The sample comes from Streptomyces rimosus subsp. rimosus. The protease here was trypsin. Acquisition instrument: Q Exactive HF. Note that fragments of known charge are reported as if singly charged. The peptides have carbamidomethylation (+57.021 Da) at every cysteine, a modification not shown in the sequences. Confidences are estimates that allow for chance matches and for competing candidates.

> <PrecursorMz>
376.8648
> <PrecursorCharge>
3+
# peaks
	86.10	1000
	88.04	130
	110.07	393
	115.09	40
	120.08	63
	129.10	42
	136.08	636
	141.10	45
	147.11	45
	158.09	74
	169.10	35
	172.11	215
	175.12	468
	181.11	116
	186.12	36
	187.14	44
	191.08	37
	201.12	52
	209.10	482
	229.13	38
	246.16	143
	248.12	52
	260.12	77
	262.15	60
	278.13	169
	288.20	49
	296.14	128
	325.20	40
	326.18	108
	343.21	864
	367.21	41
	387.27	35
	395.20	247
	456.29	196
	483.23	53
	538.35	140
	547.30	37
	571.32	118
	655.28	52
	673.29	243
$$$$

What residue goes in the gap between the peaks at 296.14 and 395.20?
The spacing of 99.06 matches valine (V), whose residue mass is 99.07.

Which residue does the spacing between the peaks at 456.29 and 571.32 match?
A difference of 115.03 is observed; it matches aspartate (D), residue mass 115.03.

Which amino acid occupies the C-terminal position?
R (arginine).

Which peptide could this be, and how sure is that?
* HASVYDLPAR (99%)

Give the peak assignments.
175.12 = y(1) | 246.16 = y(2) | 343.21 = y(3) | 172.11 = y(3)^2 | 456.29 = y(4) | 571.32 = y(5) | 209.10 = b(2) | 296.14 = b(3) | 395.20 = b(4) | 673.29 = b(6) | 158.09 = y(1)-NH3 | 229.13 = y(2)-NH3 | 325.20 = y(3)-H2O | 326.18 = y(3)-NH3 | 278.13 = b(3)-H2O | 655.28 = b(6)-H2O | 181.11 = a(2) | 367.21 = a(4) | 141.10 = PA-CO internal | 169.10 = PA internal | 86.10 = Imm-L/I | 88.04 = Imm-D | 110.07 = Imm-H | 136.08 = Imm-Y

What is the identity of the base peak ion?
m/z 86.10 is identified as Imm-L/I, representing the immonium ion of leucine or isoleucine.

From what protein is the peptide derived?
Phosphoglycerate kinase (pgk, A0ABY3ZB14), residues 158 to 167.

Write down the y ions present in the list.
y1, y2, y3, y4 and y5.